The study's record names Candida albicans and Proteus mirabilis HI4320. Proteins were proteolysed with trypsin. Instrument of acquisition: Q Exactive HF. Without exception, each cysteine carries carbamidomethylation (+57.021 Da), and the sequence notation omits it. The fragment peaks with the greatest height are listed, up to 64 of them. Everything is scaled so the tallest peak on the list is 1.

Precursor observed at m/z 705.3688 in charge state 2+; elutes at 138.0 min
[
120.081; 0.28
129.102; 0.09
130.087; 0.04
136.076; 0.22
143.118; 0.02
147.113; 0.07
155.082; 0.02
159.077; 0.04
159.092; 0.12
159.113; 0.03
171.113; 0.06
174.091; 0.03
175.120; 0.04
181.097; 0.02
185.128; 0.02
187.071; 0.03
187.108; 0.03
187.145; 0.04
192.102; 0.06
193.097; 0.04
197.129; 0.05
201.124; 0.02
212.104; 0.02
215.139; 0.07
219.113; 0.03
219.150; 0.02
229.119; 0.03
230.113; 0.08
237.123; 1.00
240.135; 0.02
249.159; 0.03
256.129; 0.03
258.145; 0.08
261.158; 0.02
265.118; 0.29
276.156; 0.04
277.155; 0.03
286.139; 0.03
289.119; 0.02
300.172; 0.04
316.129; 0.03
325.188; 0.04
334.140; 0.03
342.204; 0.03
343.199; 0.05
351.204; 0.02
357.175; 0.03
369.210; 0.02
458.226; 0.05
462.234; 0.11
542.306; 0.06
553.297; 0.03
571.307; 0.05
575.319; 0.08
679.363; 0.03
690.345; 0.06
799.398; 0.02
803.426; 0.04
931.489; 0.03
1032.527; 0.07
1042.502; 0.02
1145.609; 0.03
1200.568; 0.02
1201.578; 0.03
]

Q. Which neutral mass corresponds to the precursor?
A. The m/z less the proton mass (1.00728), all multiplied by 2, is 1408.723 Da.

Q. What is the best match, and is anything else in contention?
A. TYLTQLDLWEK, 99%

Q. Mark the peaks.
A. [(129.102, "y1-H2O"), (130.087, "y1-NH3"), (136.076, "imm. Y"), (147.113, "y1"), (159.092, "imm. W"), (187.145, "int(LT-CO)"), (197.129, "int(LT-H2O)"), (201.124, "int(LD-CO)"), (212.104, "int(TQ-H2O)"), (215.139, "int(LT)"), (229.119, "int(LD)"), (230.113, "int(TQ)"), (237.123, "a2"), (249.159, "int(YL-CO)"), (258.145, "y2-H2O"), (265.118, "b2"), (276.156, "y2"), (277.155, "int(YL)"), (300.172, "int(LW)"), (316.129, "int(WE)"), (325.188, "int(LTQ-H2O)"), (342.204, "int(LDL)"), (343.199, "int(LTQ)"), (357.175, "int(QLD)"), (458.226, "int(TQLD)"), (462.234, "y3"), (575.319, "y4"), (690.345, "y5"), (803.426, "y6"), (931.489, "y7"), (1032.527, "y8"), (1145.609, "y9")]
Further peaks fit a co-eluting peptide: DAFVGPTLIAFSSEHPGAAAR (3+, m/z 705.36): y1 175.120, b2 187.071, b3 334.140, y6 542.306, y7 679.363, y12 1200.568